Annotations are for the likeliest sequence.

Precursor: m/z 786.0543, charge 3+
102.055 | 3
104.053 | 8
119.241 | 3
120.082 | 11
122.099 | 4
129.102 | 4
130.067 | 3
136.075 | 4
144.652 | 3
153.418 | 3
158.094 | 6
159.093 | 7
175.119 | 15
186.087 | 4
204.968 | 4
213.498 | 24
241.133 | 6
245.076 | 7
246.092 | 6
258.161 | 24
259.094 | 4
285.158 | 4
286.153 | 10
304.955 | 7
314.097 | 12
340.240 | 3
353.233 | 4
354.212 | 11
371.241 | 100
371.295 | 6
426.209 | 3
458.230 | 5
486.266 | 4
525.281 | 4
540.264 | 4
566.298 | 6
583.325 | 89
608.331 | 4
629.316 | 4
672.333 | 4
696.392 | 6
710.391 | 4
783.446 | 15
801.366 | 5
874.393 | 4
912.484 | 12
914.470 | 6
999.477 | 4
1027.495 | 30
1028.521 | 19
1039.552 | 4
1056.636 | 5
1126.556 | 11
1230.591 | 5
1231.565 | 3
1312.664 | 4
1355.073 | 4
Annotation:
175.119: y1
371.241: y3
486.266: y4
583.325: y5
696.392: y6
783.446: y7
912.484: y8
1027.495: y9
1126.556: y10
286.153: b2
672.333: b6
801.366: b7
914.470: b8
1230.591: b11
158.094: y1-NH3
354.212: y3-NH3
566.298: y5-NH3
426.209: b4-H2O
525.281: b5-H2O
258.161: a2
186.087: int NA
245.076: int DE
246.092: int MN
259.094: int EE
285.158: int NAV
102.055: immonium E
104.053: immonium M
159.093: immonium W
Best match: WVASVEELMNAVDESIPDPVR
Certainty: very high, 99%
PTMs: none | Chemical formula: C103H162N26O35S | Mass error: -0.3 ppm | Intensity explained: 71% | Bonds covered: 13 of 20 | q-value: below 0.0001 | From protein: Elongation factor Tu (tuf, P9WNN1) | Taxon: Mycobacterium tuberculosis | Precursor neutral mass: 2355.141 Da | Order not shown by the fragments: W1-V2, A3-E6, M9-A11, P19-V20

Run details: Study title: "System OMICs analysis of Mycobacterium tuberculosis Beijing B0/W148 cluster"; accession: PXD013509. The biological source of the sample is Mycobacterium tuberculosis. Recorded for this sample: material: cells; medium: Middlebrook 7H9 with OADC; extract: whole-cell lysate, in-gel trypsin digest. The digesting enzyme was trypsin. MS instrument: Q Exactive.